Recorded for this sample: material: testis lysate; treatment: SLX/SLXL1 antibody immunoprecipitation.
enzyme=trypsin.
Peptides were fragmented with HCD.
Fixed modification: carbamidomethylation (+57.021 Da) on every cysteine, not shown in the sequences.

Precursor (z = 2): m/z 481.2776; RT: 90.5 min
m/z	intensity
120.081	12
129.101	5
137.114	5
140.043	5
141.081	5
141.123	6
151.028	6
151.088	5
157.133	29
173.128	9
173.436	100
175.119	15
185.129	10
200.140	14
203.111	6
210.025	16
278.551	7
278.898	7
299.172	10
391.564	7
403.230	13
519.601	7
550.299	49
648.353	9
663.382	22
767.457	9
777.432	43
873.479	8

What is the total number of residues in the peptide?
8 residues.

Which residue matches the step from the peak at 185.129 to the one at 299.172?
For a gap of 114.043, the match is asparagine (N), with residue mass 114.043.

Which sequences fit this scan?
- ALNIFVER, 0.99

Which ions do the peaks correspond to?
imm F: 120.081
a2: 157.133
y1: 175.119
b2: 185.129
b3: 299.172
y3: 403.230
y4: 550.299
y5: 663.382
y6: 777.432
y7-NH3: 873.479

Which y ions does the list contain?
y1, y3, y4, y5 and y6.

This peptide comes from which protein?
5'-AMP-activated protein kinase subunit gamma-2 (Prkag2, Q91WG5), residues 445 to 452.

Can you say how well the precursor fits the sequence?
Calculation gives m/z 481.2769, hence an error of +1.4 ppm.

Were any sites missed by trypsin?
It has none.